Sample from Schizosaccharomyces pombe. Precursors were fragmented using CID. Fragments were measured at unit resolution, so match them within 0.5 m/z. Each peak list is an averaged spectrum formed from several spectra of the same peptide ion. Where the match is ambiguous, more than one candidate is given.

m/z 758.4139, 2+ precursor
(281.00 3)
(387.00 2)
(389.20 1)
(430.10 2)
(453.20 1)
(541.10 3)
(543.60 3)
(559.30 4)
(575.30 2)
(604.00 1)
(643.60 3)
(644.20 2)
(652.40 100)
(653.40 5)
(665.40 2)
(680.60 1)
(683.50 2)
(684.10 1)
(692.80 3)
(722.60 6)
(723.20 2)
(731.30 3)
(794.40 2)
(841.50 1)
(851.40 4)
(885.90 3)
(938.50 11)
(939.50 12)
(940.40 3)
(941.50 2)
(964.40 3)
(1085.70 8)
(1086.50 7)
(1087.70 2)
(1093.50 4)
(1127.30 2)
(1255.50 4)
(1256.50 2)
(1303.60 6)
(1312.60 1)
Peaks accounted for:
| m/z | ion |
|---|---|
| 652.40 | y11(2+) |
| 1303.60 | y11 |
| 851.40 | y7 |
| 1255.50 | b10 |
| 1093.50 | y9 |
| 964.40 | y8 |
| 692.80 | y12-H2O(2+) |
| 665.40 | b6 |
| 575.30 | y5 |
| 941.50 | b8 |
| 1256.50 | b10 isotope |
| 794.40 | b7 |
| 389.20 | y4 |
Peptide call: IVPLEIEFWQGGK (confidence 0.99)
Modified residues: none; Molecular formula: C73H110N16O19; Matched intensity: 59%; Bond coverage: 8 of 12; From protein: Probable pyridoxamine 5'-phosphate oxidase (SPAC1093.02, Q9UTQ1); Residues: 194-206; Residues the ladder does not order: I1-V2, P3-L4, G11-K13